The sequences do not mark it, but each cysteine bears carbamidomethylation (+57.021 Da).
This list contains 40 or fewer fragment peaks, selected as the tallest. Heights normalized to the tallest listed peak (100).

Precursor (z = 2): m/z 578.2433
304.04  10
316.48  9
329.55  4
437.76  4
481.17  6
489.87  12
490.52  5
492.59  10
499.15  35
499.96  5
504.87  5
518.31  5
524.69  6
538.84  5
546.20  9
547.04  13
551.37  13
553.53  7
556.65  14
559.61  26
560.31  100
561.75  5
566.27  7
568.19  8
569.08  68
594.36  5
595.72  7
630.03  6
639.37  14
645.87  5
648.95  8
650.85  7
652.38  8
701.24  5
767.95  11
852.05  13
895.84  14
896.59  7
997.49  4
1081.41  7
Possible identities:
1. GTTGAEM[+15.9949]GMER (confidence 0.70)
2. GTTGAEMGM[+15.9949]ER (confidence 0.30)
Too few site-determining ions to place the modification firmly.
Protein: Uridylate kinase (pyrH, A0A2T5IKA7)
Protein's organism: Trichococcus patagoniensis
Measured neutral mass: 1154.472 Da
Peak identities (top candidate): 304.04 (y2); 639.37 (y5); 997.49 (y9); 1081.41 (y10-NH3); 499.15 (y9++ or b6-H2O); 569.08 (precursor-H2O++)

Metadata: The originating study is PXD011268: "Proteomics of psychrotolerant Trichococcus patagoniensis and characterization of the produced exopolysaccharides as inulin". Material from Trichococcus patagoniensis was analysed. Sample details: strain: DSM 18806T; material: cells; treatment: growth at 30 °C; extract: French press lysate, in-gel tryptic digest; fraction: gel slice c. Proteins were digested with trypsin. Instrument = LTQ Orbitrap; fragmentation = CID. Fragment masses are of low resolution, good to about 0.5 m/z.